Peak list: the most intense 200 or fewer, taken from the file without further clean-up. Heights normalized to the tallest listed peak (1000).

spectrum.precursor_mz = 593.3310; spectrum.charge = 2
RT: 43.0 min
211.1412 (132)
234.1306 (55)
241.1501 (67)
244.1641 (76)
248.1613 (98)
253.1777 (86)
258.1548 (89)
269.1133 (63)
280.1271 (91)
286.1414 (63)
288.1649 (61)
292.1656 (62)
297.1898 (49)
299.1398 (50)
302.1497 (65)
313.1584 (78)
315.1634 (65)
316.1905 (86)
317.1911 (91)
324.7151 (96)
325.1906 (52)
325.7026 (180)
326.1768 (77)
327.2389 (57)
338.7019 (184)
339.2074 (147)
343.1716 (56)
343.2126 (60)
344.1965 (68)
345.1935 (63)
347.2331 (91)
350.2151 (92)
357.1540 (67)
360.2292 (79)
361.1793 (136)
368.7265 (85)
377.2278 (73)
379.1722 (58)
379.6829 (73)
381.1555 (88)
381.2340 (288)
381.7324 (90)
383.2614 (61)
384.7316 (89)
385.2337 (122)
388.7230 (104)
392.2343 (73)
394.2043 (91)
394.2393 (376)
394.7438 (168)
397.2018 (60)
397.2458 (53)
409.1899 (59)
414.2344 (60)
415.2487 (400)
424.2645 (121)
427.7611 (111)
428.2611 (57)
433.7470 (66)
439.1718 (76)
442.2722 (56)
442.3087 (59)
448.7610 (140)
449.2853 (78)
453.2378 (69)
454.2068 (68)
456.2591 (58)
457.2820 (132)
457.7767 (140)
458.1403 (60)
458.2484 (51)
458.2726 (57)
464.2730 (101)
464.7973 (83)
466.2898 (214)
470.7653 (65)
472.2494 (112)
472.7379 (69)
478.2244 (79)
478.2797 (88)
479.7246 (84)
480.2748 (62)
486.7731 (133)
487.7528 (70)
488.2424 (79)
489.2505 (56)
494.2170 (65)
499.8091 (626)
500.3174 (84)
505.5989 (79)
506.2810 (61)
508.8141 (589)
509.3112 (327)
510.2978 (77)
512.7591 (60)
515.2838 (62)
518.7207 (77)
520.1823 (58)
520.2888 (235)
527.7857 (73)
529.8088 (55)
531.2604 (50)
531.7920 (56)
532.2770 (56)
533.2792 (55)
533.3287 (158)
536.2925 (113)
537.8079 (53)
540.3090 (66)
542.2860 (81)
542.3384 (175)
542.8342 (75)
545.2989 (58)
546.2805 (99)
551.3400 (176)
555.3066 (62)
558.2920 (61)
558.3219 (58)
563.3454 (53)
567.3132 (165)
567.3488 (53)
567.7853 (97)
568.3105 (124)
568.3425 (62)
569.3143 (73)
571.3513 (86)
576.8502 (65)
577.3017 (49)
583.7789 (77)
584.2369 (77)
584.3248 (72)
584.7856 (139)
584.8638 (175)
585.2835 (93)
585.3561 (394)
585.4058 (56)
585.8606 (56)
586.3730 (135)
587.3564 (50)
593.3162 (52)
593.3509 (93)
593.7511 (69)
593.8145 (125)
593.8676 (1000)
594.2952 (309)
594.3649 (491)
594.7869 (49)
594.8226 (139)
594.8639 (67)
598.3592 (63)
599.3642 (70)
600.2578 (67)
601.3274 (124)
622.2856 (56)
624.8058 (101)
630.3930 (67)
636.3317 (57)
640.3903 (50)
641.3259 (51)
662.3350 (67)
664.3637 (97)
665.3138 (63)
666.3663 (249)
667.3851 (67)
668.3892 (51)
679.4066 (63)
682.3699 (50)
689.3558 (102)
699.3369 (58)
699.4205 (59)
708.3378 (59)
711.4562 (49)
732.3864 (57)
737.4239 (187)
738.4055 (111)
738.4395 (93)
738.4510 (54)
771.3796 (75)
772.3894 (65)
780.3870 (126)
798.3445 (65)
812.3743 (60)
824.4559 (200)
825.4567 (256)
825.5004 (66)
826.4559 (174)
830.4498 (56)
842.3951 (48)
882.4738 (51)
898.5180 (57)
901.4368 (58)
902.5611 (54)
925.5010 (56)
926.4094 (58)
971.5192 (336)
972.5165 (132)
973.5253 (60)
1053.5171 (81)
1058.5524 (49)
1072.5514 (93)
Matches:
#1 LTFSAVGYVTK (0.90)
Modifications: none
Monoisotopic mass: 1184.6441 Da
Precursor error: +2.8 ppm
Intensity explained: 10%
Measured neutral mass: 1184.647 Da
Order not shown by the fragments: T10-K11
Matched peaks: 248.1613 [y2], 344.1965 [b3-H2O], 347.2331 [y3], 510.2978 [y4], 520.2888 [b5], 527.7857 [y10-H2O++], 567.3132 [y5], 584.3248 [prec-H2O++], 601.3274 [b6-H2O], 737.4239 [y7], 824.4559 [y8], 971.5192 [y9], 972.5165 [y9 13C], 973.5253 [y9 13C2], 1072.5514 [y10]

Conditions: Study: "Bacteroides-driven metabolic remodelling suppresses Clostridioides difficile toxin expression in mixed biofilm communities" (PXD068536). The sample material stems from Phocaeicola dorei CL02T00C15. Experimental condition: strain: CL02T00C15; medium: SAB+ broth. The sample was digested using trypsin. MS/MS acquired on timsTOF Pro.